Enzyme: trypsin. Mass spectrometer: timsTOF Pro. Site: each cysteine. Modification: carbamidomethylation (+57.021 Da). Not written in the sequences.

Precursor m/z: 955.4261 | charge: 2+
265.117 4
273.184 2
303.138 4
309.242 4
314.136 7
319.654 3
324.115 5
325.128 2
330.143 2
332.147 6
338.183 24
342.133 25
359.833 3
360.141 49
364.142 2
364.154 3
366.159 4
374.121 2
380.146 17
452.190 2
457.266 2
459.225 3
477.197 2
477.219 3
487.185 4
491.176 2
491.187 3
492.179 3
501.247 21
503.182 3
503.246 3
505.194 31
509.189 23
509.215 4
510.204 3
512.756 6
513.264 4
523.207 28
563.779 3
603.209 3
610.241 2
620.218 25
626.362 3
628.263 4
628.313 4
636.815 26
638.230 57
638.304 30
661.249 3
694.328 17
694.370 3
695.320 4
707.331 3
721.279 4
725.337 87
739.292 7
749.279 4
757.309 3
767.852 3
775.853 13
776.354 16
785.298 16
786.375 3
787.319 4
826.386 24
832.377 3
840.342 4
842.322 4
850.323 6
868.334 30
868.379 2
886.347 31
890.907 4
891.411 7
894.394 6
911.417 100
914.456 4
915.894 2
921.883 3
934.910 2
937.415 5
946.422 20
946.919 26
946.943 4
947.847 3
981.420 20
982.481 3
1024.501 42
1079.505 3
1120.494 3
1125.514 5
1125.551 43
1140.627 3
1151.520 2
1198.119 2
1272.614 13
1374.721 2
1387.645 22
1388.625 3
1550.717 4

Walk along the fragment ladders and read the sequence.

The precursor at m/z 955.4261 with charge 2+ has a neutral mass of 1908.838 Da.

With water plus a proton (19.018) as the starting point, the y ladder from the C-terminus reads:
y2 338.183: +319.165 = perhaps R + Y (order unknown)
y3 501.247: +163.064 = Y
y4 638.304: +137.057 = H
y5 725.337: +87.033 = S
y6 911.417: +186.080 = W
y7 1024.501: +113.084 = L/I
y8 1125.551: +101.050 = T
y9 1272.614: +147.063 = F
y10 1387.645: +115.031 = D
y11 1550.717: +163.072 = Y
From the end of the y ladder to the whole peptide (MH+): 359.13 = a gap that this step does not resolve

b ladder, read from the N-terminal end, beginning with a proton (1.007):
b? 360.141: +359.134 = a gap that this step does not resolve
b? 523.207: +163.066 = Y
b? 638.230: +115.023 = D
b? 785.298: +147.068 = F
b? 886.347: +101.049 = T

These steps get as far as <359.134>YDFTLWSHY<319.165>, leaving the gaps open. L is written for L/I.

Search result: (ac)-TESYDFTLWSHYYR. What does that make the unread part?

(ac)-TES weighs 359.133, for the gap of 359.134.
YR weighs 319.164, for the gap of 319.165.
Its calculated mass is 1908.832 Da, and the precursor gives 1908.838.

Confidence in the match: almost certain, 99%
Peak identities:
  911.42 y6
  725.34 y5
  638.23 b5
  360.14 b3
  1125.55 y8
  1024.50 y7
  505.19 b4-H2O
  886.35 b7
  868.33 b7-H2O
  638.30 y4
  523.21 b4
  636.82 y9++
  946.92 precursor-NH3++
  620.22 b5-H2O
  342.13 b3-H2O
  338.18 y2
  1387.65 y10
  501.25 y3
  946.42 precursor-H2O++
  981.42 b8-H2O
  380.15 internal ESY
  694.33 y10++
  776.35 y11++ isotope
  785.30 b6
  775.85 y11++
  1272.61 y9
  894.39 y6-NH3
  512.76 y7++
  332.15 a3
  1550.72 y11
  364.15 internal DFT
  757.31 a6
  707.33 y5-H2O
  868.38 b13++
  610.24 a5